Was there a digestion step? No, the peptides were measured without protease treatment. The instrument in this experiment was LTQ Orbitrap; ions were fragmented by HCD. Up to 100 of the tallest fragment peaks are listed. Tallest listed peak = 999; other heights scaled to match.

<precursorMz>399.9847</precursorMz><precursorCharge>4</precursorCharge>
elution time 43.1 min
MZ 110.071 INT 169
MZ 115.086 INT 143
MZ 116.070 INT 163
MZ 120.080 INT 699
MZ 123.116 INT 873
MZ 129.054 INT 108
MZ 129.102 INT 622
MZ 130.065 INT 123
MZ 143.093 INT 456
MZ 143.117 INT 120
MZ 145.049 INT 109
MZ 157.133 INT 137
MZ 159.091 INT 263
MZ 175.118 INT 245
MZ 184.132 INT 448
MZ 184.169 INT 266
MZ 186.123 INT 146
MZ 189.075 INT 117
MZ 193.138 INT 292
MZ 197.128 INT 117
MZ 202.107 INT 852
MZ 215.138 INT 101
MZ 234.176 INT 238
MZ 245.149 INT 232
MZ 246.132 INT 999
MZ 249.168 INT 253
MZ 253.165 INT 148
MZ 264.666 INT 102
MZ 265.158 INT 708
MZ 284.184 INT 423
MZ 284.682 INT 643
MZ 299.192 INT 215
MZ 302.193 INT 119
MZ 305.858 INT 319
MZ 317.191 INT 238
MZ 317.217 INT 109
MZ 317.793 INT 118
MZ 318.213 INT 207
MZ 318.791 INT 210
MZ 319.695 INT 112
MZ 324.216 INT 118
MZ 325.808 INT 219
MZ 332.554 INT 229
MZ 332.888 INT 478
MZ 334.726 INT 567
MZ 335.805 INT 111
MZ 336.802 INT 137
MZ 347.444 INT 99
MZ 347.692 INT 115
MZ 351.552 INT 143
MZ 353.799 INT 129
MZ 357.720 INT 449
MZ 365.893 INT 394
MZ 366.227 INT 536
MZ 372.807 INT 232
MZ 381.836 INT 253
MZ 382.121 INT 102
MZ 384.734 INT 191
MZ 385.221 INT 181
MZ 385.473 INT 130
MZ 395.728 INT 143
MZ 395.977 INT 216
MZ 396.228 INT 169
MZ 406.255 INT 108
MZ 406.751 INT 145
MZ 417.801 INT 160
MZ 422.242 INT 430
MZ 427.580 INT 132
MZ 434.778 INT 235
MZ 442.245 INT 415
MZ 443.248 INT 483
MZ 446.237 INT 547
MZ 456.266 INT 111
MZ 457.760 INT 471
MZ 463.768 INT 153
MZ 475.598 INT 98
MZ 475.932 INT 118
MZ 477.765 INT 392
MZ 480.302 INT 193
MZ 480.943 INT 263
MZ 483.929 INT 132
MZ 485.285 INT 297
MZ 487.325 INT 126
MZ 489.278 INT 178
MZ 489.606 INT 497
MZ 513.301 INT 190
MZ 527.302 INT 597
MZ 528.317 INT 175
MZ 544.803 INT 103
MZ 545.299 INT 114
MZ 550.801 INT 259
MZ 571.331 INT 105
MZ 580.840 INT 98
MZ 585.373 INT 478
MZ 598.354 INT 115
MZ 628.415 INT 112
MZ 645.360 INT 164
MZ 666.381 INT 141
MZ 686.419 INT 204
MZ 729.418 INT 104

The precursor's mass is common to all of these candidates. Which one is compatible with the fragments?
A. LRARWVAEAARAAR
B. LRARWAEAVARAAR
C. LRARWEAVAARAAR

Option: B; peptide: LRARWAEAVARAAR.

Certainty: 99%
Ion assignments: 159.091 Imm-W; 175.118 y1; 215.138 y6(3+); 249.168 b4(2+); 253.165 b2-17; 317.191 y3; 357.720 y7(2+); 395.728 parent-17(4+); 395.977 parent-17(4+) isotope; 396.228 parent-17(4+) 2nd isotope; 422.242 y8(2+); 427.580 b11(3+); 442.245 b7(2+); 443.248 y12(3+); 456.266 y4-17; 457.760 y9(2+); 477.765 b8(2+); 480.302 b4-17; 527.302 b9(2+); 550.801 y10(2+); 666.381 b5-17